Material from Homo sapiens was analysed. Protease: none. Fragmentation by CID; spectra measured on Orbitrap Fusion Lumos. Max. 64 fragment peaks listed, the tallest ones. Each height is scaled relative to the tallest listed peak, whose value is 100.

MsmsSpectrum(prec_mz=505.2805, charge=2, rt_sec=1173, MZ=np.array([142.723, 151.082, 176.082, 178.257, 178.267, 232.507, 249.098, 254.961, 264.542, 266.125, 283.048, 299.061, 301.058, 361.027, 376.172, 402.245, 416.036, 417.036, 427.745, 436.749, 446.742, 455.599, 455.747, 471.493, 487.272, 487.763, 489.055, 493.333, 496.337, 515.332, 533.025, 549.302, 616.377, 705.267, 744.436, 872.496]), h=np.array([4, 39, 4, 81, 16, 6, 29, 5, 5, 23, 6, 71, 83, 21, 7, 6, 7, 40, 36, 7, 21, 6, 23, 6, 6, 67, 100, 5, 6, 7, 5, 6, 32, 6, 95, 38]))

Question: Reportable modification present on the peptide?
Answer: No modification to report.

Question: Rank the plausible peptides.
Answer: HQQTLQRV - 99%

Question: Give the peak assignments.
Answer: 744.44 y6, 872.50 y7, 427.75 y7-H2O++, 616.38 y5, 249.10 b2-NH3, 266.13 b2, 446.74 b7++, 376.17 b3-H2O, 515.33 y4, 436.75 y7++, 402.25 y3

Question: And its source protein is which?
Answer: Protein unc-13 homolog D (UNC13D, Q70J99), residues 96 to 103.

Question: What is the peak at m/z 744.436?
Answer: The peak at m/z 744.436 belongs to y6, i.e. the last 6 residues (QTLQRV), charge 1+.